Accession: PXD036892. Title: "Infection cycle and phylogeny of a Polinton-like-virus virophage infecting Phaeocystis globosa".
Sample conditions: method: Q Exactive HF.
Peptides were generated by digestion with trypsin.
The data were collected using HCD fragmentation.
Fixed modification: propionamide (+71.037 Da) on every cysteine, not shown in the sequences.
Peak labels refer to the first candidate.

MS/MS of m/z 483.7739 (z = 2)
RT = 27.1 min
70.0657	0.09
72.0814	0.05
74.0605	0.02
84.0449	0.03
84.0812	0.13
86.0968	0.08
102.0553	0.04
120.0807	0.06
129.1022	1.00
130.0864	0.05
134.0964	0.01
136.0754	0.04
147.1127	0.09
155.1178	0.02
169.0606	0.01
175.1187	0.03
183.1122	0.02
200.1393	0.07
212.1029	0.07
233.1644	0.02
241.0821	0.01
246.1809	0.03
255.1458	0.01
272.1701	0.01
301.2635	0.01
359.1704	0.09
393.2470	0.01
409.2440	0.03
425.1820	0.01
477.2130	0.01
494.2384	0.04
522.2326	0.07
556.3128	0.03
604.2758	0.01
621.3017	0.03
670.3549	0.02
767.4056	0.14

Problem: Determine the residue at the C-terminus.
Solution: Lysine [K].

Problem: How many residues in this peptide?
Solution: The peptide is 8 residues long.

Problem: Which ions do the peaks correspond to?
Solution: y1 +K 147.11 | y2 +V 246.18 | y3 +Y 409.24 | y4 +F 556.31 | y5 +N 670.35 | y6 +P 767.41 | b2 +AK 200.14 | y1-H2O 129.10 | y1-NH3 130.09 | b2-NH3 183.11 | int. PNF 359.17 | int. NFY 425.18 | int. PNFY 522.23 | int. PNFYV 621.30 | immonium P 70.07 | immonium V 72.08 | immonium K-NH3 84.08 | immonium F 120.08 | immonium Y 136.08

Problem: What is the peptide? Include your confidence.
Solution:
1. AKPNFYVK [confident, 99%]

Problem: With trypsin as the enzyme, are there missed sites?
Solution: The peptide contains none.

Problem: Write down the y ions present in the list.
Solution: y1, y2, y3, y4, y5 and y6.